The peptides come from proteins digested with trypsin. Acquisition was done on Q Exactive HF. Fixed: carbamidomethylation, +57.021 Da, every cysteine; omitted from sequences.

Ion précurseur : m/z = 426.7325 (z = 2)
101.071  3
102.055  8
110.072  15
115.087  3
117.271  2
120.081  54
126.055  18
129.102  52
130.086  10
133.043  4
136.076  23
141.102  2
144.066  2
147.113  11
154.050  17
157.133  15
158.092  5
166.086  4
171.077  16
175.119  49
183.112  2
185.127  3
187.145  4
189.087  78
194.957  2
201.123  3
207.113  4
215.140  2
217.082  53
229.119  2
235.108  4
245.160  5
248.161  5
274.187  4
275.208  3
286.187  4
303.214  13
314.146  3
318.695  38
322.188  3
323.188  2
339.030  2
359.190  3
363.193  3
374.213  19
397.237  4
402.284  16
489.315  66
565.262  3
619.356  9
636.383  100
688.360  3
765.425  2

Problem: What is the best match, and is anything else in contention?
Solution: SEFSVKR
Estimated confidence: very high

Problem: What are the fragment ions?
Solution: 102.055 [imm. E], 120.081 [imm. F], 158.092 [y1-NH3], 175.119 [y1], 189.087 [a2], 207.113 [internal FS-CO], 217.082 [b2], 235.108 [internal FS], 245.160 [y4^2+], 286.187 [y2-NH3], 303.214 [y2], 318.695 [y5^2+], 374.213 [y6-H2O^2+], 402.284 [y3], 489.315 [y4], 619.356 [y5-NH3], 636.383 [y5], 765.425 [y6]

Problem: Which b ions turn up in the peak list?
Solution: b2.

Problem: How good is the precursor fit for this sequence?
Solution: The mass error is +0.4 ppm, as the calculated m/z is 426.7323.

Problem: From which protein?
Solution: Sorting nexin-2 (SNX2, O60749), residues 176 to 182.